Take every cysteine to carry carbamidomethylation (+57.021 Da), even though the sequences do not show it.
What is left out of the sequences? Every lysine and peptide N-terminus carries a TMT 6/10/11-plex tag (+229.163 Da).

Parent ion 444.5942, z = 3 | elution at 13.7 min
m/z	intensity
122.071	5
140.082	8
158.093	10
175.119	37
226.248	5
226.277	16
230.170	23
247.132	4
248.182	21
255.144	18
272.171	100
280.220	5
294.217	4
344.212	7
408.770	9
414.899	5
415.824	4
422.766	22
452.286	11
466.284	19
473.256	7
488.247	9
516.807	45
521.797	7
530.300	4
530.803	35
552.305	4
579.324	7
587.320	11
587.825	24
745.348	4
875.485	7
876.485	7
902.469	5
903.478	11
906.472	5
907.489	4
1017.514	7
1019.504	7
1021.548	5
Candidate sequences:
1. KQESEPR, probability 98%
Calculated mass: 1330.7611 Da | Intensity explained: 54% | Source protein: Etoposide-induced protein 2.4 homolog (EI24, O14681) | Protein positions: 60-66 | Order taken from the database: Q2-E3
Matched peaks: y1-NH3 158.093 | y1 175.119 | whole tag 230.170 | y2-NH3 255.144 | y2 272.171 | b1++ 294.217 | b3++ 422.766 | b4++ 466.284 | y4 488.247 | b5-H2O++ 521.797 | b5++ 530.803 | b6++ 579.324 | y6 745.348

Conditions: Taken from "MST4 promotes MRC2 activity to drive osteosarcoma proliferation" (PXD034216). The sample analysed here came from Homo sapiens. Experimental condition: strain: SaOS-2; material: osteosarcoma cells; tmt mix: MST4 overexpression and empty vector control, three replicates each. The proteins had been digested by trypsin. The instrument was Orbitrap Fusion, and the fragmentation method was HCD.